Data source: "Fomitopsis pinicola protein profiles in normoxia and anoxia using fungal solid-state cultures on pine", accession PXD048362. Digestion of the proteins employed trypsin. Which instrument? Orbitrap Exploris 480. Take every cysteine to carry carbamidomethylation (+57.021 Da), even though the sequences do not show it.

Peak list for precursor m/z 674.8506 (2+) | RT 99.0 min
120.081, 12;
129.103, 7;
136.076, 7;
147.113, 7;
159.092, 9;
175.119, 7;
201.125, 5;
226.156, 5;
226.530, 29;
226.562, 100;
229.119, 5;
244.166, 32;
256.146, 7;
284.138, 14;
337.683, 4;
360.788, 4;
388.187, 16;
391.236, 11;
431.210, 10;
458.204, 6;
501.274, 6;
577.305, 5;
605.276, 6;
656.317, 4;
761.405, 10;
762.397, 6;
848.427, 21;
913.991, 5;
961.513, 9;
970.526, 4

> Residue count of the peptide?
Its length is 11 residues.

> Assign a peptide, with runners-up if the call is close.
(-17.03)-QYLLSSPWFPK 99%

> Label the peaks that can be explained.
244.166: y2, 848.427: y7, 388.187: b3, 284.138: internal-PW, 120.081: imm. F, 391.236: y3, 761.405: y6, 431.210: internal-PWF, 159.092: imm. W, 961.513: y8, 256.146: internal-PW-CO, 147.113: y1, 136.076: imm. Y, 129.103: y1-H2O, 458.204: internal-SSPW, 501.274: b4, 201.125: internal-LS, 226.156: y2-H2O, 577.305: y4, 337.683: y5^2+

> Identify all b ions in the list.
b3 and b4.

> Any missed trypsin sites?
No.